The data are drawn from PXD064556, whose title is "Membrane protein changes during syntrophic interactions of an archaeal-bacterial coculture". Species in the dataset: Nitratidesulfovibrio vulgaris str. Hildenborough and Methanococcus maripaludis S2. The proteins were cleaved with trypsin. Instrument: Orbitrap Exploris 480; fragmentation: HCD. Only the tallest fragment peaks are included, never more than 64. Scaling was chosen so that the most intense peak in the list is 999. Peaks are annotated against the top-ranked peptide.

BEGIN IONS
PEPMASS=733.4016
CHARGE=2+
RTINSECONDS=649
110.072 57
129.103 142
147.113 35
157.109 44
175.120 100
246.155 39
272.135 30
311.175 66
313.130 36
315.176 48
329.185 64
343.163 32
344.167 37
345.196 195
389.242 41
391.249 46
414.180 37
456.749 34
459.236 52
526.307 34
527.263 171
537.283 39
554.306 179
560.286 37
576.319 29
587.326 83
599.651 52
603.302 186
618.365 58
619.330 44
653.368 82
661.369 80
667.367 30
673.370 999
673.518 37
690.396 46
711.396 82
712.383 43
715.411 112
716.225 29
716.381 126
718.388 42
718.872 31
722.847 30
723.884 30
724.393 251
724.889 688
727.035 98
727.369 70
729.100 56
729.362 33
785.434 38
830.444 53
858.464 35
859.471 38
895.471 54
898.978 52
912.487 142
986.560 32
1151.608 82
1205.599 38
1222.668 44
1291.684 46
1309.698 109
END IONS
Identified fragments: 175.120 is y1 +R, 718.388 is y7, 912.487 is y9 +PP, 456.749 is y9 2+, 1151.608 is y12 +PAA, 576.319 is y12 2+, 1222.668 is y13 +A, 1309.698 is y14 +S, 315.176 is b3 +RSA, 554.306 is b6 +PAA, 1291.684 is b14, 157.109 is y1-H2O, 272.135 is y3-NH3, 895.471 is y9-NH3, 537.283 is b6-NH3, 858.464 is b9-H2O, 724.393 is prec-H2O 2+, 724.889 is prec-NH3 2+, 311.175 is int. APAA, 329.185 is int. TLGG
Putative peptide: RSAPAAPPQSTLGGR
Probability: 0.90
Chemical formula: C61H104N22O20
Calculated mass: 1464.7797 Da
Precursor error: +6.1 ppm
Share of listed intensity explained: 37%
Cleavages seen: 6 of 14
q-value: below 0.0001
From protein: Transcriptional regulatory protein (DVU_1063, Q72D66)
Residues: 121-135
Species: Nitratidesulfovibrio vulgaris
Measured neutral mass: 1464.789 Da
Order not shown by the fragments: P4-A6, Q9-G14